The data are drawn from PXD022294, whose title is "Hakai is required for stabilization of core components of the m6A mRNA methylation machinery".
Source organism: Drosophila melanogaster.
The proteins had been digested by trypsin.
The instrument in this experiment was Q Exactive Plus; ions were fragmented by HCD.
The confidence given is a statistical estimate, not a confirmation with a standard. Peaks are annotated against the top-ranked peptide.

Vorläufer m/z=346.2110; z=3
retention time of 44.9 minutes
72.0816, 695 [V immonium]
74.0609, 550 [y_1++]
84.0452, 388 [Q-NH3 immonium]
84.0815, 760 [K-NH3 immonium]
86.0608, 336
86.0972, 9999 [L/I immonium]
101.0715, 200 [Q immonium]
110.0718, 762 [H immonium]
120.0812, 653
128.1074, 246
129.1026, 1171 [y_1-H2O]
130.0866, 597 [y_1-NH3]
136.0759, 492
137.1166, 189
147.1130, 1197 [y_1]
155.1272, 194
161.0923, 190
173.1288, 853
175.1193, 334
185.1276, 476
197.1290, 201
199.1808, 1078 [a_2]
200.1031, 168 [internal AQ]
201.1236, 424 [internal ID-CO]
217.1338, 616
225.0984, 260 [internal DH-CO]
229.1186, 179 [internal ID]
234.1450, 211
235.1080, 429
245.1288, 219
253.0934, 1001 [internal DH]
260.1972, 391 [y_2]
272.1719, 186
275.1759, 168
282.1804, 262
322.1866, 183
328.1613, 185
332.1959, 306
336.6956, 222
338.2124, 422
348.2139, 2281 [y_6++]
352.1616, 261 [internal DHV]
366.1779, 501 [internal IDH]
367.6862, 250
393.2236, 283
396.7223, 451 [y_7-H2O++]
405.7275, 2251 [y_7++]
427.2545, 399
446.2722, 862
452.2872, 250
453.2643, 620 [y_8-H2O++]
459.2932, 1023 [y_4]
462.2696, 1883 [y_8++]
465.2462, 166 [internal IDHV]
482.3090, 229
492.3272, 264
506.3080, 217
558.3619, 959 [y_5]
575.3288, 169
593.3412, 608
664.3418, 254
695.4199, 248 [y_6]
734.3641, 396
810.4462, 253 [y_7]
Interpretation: LIDHVAQLK
Match probability: 99%
Modified residues: none
Calculated monoisotopic mass: 1035.6077 Da
Explained intensity: 72%
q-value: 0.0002
Protein: Autophagy-related 16, isoform F (Atg16, B7Z0R7)
Protein positions: 37-45
Neutral mass: 1035.611 Da